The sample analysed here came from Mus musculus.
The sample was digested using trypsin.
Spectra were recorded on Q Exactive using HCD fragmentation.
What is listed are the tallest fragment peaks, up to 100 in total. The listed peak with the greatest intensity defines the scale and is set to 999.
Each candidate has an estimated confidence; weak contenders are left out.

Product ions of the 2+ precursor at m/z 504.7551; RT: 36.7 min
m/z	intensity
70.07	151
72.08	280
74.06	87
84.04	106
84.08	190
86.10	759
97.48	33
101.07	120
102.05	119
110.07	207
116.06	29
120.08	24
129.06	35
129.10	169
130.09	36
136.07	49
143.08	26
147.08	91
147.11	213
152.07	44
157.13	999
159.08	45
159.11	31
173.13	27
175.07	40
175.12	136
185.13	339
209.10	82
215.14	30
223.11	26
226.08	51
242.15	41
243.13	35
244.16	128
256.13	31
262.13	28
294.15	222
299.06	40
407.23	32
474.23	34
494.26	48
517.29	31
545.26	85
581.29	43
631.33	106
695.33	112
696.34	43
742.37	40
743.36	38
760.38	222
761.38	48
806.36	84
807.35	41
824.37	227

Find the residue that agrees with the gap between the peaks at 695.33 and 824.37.
Observed 129.04, residue mass 129.04, matched to glutamate (E).

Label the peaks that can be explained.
{"84.04": "E-H2O immonium", "84.08": "K-NH3 immonium", "86.10": "L/I immonium", "102.05": "E immonium", "129.10": "y1-H2O", "130.09": "y1-NH3", "147.08": "internal-SS-CO", "147.11": "y1", "157.13": "a2", "175.07": "internal-SS", "185.13": "b2", "215.14": "internal-LE-CO", "243.13": "internal-LE", "294.15": "y2", "407.23": "y3", "494.26": "y4", "517.29": "y5-CH4SO", "581.29": "y5", "631.33": "y6-CH4SO", "695.33": "y6", "806.36": "y7-H2O", "807.35": "y7-NH3", "824.37": "y7"}

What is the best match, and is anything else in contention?
ALENSSIM[Oxidation]K
Certainty: 99%